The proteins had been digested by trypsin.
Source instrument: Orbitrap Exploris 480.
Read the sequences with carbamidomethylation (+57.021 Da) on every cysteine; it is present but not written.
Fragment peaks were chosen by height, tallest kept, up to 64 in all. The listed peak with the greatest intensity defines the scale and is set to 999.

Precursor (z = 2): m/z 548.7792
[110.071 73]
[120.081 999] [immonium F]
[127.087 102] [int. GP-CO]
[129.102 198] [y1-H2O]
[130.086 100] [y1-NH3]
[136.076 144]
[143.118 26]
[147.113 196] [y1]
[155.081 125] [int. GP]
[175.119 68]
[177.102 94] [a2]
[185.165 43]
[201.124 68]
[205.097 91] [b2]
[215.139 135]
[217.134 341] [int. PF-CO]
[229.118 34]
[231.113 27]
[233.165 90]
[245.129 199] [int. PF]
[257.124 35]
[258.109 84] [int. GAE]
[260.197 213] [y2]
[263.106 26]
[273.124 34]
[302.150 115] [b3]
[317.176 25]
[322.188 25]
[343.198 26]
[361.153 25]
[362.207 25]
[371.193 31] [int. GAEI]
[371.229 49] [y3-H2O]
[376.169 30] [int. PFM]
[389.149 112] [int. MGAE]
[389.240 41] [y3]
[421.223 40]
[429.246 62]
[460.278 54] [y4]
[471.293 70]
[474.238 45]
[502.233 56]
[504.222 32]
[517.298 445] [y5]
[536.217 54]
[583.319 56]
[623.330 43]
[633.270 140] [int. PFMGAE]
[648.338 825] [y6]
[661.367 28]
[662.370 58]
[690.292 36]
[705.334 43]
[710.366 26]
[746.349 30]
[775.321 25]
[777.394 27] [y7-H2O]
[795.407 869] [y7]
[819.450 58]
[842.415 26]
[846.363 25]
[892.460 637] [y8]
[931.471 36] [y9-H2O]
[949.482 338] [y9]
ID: FGPFMGAEIK (near certain, 99%)
Modifications: none; Elemental formula: C52H77N11O13S; Monoisotopic mass: 1095.5423 Da; Share of listed intensity explained: 79%; Bonds covered: 9 of 9; Residues whose order the peaks leave open: none